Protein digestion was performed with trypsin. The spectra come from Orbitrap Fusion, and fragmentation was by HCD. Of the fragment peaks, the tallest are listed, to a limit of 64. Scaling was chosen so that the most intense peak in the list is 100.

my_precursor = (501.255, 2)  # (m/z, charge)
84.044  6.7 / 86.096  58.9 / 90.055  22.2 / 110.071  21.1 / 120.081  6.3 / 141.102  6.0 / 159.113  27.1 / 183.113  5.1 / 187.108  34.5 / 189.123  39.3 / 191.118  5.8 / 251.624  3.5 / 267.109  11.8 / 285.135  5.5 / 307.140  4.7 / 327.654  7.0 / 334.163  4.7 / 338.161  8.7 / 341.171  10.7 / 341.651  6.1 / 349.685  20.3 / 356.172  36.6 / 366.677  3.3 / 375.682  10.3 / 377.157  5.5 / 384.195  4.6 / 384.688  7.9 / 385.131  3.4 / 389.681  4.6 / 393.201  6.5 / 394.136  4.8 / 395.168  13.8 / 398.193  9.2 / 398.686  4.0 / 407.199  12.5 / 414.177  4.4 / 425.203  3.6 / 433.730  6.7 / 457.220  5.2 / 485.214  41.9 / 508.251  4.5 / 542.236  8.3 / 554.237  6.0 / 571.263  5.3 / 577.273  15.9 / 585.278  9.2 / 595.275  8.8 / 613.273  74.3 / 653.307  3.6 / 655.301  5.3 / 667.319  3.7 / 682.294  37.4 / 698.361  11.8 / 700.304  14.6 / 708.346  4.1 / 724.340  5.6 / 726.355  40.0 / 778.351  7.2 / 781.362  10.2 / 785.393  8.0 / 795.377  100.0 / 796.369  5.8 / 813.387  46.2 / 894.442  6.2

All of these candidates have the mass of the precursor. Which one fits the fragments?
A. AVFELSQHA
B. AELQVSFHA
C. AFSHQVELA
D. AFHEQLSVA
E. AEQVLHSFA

Answer: D (AFHEQLSVA).

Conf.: 99%
Fragment ions:
  795.377 b7-H2O
  613.273 b5
  86.096 imm L/I
  813.387 b7
  485.214 b4
  726.355 b6
  189.123 y2
  356.172 b3
  187.108 int SV
  159.113 int SV-CO
  90.055 y1
  110.071 imm H
  395.168 int HEQ
  407.199 b7²⁺
  267.109 int HE
  698.361 a6
  585.278 a5
  398.193 b7-H2O²⁺
  338.161 b3-H2O
  542.236 int FHEQ
  785.393 a7
  84.044 imm E-H2O
  120.081 imm F
  894.442 b8-H2O
  796.369 b7-NH3
  191.118 a2
  285.135 int FH
  377.157 int HEQ-H2O
  457.220 y8-NH3²⁺
  307.140 b5²⁺
  508.251 int HEQL
  414.177 int FHE
  708.346 b6-H2O
  398.686 b7-NH3²⁺